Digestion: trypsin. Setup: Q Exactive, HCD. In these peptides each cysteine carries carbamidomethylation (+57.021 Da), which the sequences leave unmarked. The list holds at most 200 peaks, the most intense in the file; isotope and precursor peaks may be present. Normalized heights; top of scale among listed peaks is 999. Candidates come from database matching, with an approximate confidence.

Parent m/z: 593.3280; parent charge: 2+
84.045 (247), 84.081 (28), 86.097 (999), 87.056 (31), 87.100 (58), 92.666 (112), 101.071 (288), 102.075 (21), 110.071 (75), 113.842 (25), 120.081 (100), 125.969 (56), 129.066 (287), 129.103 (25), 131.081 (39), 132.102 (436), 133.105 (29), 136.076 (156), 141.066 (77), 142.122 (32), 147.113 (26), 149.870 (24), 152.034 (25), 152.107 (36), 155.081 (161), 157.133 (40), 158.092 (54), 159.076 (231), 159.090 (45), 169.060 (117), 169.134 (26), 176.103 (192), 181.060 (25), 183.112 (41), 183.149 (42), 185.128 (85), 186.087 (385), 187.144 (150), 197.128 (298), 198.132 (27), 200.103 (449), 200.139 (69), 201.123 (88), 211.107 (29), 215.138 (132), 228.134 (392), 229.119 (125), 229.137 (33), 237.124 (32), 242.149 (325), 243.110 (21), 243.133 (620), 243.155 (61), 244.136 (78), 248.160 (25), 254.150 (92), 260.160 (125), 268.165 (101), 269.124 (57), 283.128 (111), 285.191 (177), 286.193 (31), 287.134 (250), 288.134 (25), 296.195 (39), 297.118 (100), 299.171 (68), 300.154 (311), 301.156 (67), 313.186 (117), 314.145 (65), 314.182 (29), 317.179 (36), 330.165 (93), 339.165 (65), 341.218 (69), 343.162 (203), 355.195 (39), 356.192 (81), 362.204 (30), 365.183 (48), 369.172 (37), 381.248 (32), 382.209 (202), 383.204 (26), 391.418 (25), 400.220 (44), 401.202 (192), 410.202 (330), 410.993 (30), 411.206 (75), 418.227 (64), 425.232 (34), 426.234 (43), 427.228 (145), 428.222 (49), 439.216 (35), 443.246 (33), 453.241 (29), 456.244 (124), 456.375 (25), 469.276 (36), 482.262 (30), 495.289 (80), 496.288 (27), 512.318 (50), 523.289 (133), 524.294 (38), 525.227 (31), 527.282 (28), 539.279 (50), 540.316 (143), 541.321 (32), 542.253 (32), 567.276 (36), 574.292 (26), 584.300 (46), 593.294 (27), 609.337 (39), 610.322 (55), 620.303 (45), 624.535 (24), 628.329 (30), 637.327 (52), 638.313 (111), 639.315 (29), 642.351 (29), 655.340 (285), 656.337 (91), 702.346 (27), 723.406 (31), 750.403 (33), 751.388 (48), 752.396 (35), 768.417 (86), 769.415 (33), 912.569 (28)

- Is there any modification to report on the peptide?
  None.

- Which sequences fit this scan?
  1. AGALNLDITGQL | 99%

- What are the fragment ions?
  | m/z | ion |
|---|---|
| 84.05 | immonium Q-NH3 |
| 86.10 | immonium L/I |
| 87.06 | immonium N |
| 87.10 | immonium L/I iso1 |
| 101.07 | a(2) |
| 102.08 | a(2) iso1 |
| 129.07 | b(2) |
| 131.08 | int TG-CO |
| 132.10 | y(1) |
| 133.11 | y(1) iso1 |
| 141.07 | int TG-H2O |
| 157.13 | int AL-CO |
| 158.09 | int GQ-CO |
| 159.08 | int TG |
| 185.13 | int AL |
| 186.09 | int GQ |
| 187.14 | int IT-CO |
| 197.13 | int IT-H2O |
| 198.13 | int IT-H2O iso1 |
| 200.10 | b(3) |
| 200.14 | int LN-CO |
| 201.12 | int LD-CO |
| 215.14 | int IT |
| 228.13 | int LN |
| 229.12 | int LD |
| 229.14 | int LN iso1 |
| 242.15 | y(2)-H2O |
| 243.13 | y(2)-NH3 |
| 243.16 | y(2)-H2O iso1 |
| 244.14 | y(2)-NH3 iso1 |
| 260.16 | y(2) |
| 269.12 | int TGQ-H2O |
| 285.19 | a(4) |
| 286.19 | a(4) iso1 |
| 287.13 | int TGQ |
| 288.13 | int TGQ iso1 |
| 299.17 | y(3)-H2O |
| 300.15 | y(3)-NH3 |
| 301.16 | y(3)-NH3 iso1 |
| 313.19 | b(4) |
| 317.18 | y(3) |
| 330.17 | int DIT |
| 341.22 | int LNL |
| 343.16 | int NLD |
| 356.19 | int GALN |
| 400.22 | y(4)-H2O |
| 401.20 | y(4)-NH3 |
| 410.20 | b(5)-NH3 |
| 411.21 | b(5)-NH3 iso1 |
| 418.23 | y(4) |
| 427.23 | b(5) |
| 443.25 | int LDIT |
| 456.24 | int LNLD |
| 512.32 | a(6) |
| 523.29 | b(6)-NH3 |
| 524.29 | b(6)-NH3 iso1 |
| 540.32 | b(6) |
| 541.32 | b(6) iso1 |
| 628.33 | y(6)-H2O |
| 637.33 | b(7)-H2O |
| 638.31 | b(7)-NH3 |
| 639.32 | b(7)-NH3 iso1 |
| 655.34 | b(7) |
| 751.39 | b(8)-NH3 |
| 752.40 | b(8)-NH3 iso1 |
| 768.42 | b(8) |
| 769.42 | b(8) iso1 |

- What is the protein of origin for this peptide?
  BPI fold-containing family B member 2 (BPIFB2, Q8N4F0), residues 274 to 285.